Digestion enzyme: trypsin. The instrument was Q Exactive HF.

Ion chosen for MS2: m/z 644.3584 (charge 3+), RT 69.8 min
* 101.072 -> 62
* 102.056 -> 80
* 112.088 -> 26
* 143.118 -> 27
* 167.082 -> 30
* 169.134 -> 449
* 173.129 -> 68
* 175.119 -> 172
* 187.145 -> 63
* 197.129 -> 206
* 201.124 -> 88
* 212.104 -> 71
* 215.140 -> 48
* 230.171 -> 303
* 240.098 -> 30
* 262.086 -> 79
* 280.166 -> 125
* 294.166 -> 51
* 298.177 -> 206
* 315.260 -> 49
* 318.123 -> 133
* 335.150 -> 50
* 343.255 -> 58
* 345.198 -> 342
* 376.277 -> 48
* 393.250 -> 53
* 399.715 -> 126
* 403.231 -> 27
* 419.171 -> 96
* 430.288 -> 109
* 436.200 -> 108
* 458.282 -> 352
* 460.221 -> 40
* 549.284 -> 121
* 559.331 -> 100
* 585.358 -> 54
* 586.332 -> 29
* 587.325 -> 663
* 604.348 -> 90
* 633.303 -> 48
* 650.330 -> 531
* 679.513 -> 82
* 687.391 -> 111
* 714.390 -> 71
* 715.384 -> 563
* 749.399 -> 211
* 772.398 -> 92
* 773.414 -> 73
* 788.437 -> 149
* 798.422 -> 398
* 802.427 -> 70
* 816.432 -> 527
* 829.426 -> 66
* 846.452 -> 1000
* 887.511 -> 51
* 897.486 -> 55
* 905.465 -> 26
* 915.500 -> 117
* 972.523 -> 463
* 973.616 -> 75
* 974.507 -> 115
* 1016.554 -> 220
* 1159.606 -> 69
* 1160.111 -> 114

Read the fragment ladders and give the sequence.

Precursor m/z 644.3584 at 3+ works out to 1930.053 Da neutral mass.

In the y series, reading runs from the C-terminus and begins at water plus a proton (19.018):
y1 175.119: +156.101 = R
y2 335.150: +160.031 = C(+57.02)
y3 436.200: +101.050 = T
y4 549.284: +113.084 = L/I
y5 650.330: +101.046 = T
y6 749.399: +99.069 = V
y7 846.452: +97.053 = P
y9 1016.554: +170.102 = a gap that fits A + V, or G + L/I (order open)
What remains between the final y ion and the whole peptide (MH+)? 914.51 = a stretch that the mass alone does not identify

b series | from N-terminus | start H+ (1.007):
b1 345.198: +344.191 = D with the terminal +229.16
b2 458.282: +113.084 = L/I
b3 587.325: +129.043 = E
b4 715.384: +128.059 = Q
b5 816.432: +101.048 = T
b6 915.500: +99.068 = V
b7 972.523: +57.023 = G

Joining the ladders at b 972.523 and y 846.452: 113.09 = L/I

Peptide: (tmt)-DIEQTVGLPVTLTC(cam)R | calculated mass: 1930.040 Da. These steps cannot tell L from I.

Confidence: secure, 99%
Fragment annotation:
- 101.072: immonium Q
- 102.056: immonium E
- 112.088: immonium R-NH3
- 169.134: internal PV-CO
- 173.129: internal TV-CO
- 175.119: y1
- 187.145: internal TL-CO
- 197.129: internal PV
- 201.124: internal TV
- 215.140: internal TL
- 230.171: cleaved tag
- 262.086: internal TC(cam)
- 280.166: internal PVT-H2O
- 298.177: internal PVT
- 318.123: y2-NH3
- 335.150: y2
- 345.198: b1
- 419.171: y3-NH3
- 430.288: a2
- 436.200: y3
- 458.282: b2
- 549.284: y4
- 559.331: a3
- 587.325: b3
- 633.303: y5-NH3
- 650.330: y5
- 687.391: a4
- 715.384: b4
- 749.399: y6
- 788.437: a5
- 798.422: b5-H2O
- 816.432: b5
- 829.426: y7-NH3
- 846.452: y7
- 887.511: a6
- 897.486: b6-H2O
- 915.500: b6
- 972.523: b7
- 1016.554: y9